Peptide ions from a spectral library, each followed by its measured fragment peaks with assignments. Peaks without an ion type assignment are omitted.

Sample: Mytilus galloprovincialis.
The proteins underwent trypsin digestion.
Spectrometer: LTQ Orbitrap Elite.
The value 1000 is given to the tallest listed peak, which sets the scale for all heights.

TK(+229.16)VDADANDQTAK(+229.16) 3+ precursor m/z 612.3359
```
> 101.071 152 immonium Q,
> 230.170 847 whole tag,
> 302.097 225 int(DAD),
> 376.274 1000 y1,
> 441.303 171 b2-H2O,
> 447.312 788 y2,
> 459.312 677 b2,
> 548.359 723 y3,
> 558.380 196 b3,
> 673.405 830 b4,
> 859.477 537 b6
```
Reliability: secure

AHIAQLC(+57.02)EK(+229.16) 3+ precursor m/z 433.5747
```
> 102.055 85 immonium E,
> 110.071 113 immonium H,
> 133.043 275 immonium C(cam),
> 181.109 172 a2,
> 209.103 1000 b2,
> 230.170 781 whole tag,
> 322.187 590 b3,
> 376.276 732 y1,
> 393.225 204 b4,
> 487.311 114 y2-H2O,
> 505.318 523 y2,
> 521.283 195 b5,
> 665.350 294 y3
```
Reliability: secure

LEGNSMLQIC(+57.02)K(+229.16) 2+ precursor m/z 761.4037
```
> 215.139 300 a2,
> 230.170 1000 whole tag,
> 241.092 133 int(GNS-H2O),
> 243.134 215 b2,
> 259.104 95 int(GNS),
> 300.155 104 b3,
> 376.275 436 y1,
> 536.306 700 y2,
> 649.390 476 y3,
> 777.451 447 y4,
> 890.535 276 y5,
> 1021.576 107 y6
```
Reliability: secure